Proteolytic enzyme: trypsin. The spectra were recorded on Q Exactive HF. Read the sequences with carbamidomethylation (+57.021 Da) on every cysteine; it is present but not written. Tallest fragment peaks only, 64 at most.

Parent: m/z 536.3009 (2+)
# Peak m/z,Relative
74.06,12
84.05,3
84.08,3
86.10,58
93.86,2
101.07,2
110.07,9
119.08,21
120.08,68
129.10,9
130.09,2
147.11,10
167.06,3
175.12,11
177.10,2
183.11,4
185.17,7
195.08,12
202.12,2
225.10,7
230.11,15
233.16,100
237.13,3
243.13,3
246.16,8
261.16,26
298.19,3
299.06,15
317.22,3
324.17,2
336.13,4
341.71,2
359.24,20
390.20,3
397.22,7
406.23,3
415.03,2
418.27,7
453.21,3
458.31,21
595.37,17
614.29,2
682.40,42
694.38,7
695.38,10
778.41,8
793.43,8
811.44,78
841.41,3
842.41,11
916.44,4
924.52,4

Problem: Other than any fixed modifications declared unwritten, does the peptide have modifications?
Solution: None to report.

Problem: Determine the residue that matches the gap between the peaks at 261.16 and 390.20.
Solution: Measured gap 129.04 versus residue mass 129.04: a match to glutamate (E).

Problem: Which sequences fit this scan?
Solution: FIESHVLAR (prob. 99%)

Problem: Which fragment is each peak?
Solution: immonium E-H2O (84.05) | immonium L/I (86.10) | immonium H (110.07) | immonium F (120.08) | y1+ (175.12) | SH internal (225.10) | a2+ (233.16) | HV internal (237.13) | IE internal (243.13) | y2+ (246.16) | b2+ (261.16) | y5++ (298.19) | SHV internal (324.17) | y6++ (341.71) | y3+ (359.24) | b3+ (390.20) | y7-H2O++ (397.22) | y7++ (406.23) | ESHV internal (453.21) | y4+ (458.31) | y5+ (595.37) | b5+ (614.29) | y6+ (682.40) | y7-H2O+ (793.43) | y7+ (811.44) | y8+ (924.52)